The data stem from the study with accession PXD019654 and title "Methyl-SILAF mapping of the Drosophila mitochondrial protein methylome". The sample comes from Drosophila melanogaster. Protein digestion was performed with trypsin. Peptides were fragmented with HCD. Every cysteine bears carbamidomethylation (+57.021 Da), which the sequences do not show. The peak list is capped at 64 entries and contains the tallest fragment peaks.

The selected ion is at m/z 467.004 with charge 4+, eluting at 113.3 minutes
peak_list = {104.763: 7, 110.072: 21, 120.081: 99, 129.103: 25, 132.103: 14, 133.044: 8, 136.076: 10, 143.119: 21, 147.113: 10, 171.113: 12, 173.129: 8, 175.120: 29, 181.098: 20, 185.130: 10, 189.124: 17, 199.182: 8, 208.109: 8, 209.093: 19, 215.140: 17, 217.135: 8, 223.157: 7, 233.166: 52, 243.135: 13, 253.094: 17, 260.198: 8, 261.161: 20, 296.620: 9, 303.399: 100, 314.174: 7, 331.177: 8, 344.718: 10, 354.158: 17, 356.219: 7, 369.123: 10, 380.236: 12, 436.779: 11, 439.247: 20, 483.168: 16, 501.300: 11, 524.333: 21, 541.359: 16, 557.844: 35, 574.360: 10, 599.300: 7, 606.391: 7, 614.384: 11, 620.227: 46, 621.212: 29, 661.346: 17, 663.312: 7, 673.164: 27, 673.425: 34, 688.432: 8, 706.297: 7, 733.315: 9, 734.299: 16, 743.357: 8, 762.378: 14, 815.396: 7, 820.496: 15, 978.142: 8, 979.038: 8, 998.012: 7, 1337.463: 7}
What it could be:
- QPCDHIIEIAFPLRR (prob. 0.99)
Modifications: only the fixed ones
Formula: C83H133N25O22S
Backbone bonds with an ion: 8 of 14
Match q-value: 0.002
Protein: Glutamate dehydrogenase, mitochondrial (Gdh, P54385)
Location: 101-115
Protein's organism: Drosophila melanogaster
Termini: one end was not made by the enzyme
Stretches of unproven order: Q1-H5, P12-R14
Fragment ions: 110.072 H immonium, 120.081 F immonium, 133.044 C(cam) immonium, 175.120 y1, 208.109 b2-H2O, 209.093 b2-NH3, 314.174 int(EIA), 344.718 y5++, 356.219 int(IIE), 369.123 b3-NH3, 380.236 y6++, 436.779 y7++, 483.168 b4-H2O, 501.300 y8++, 524.333 y4-NH3, 541.359 y4, 557.844 y9++, 614.384 y10++, 620.227 b5-H2O, 621.212 b5-NH3, 688.432 y5, 733.315 b6-H2O, 734.299 b6-NH3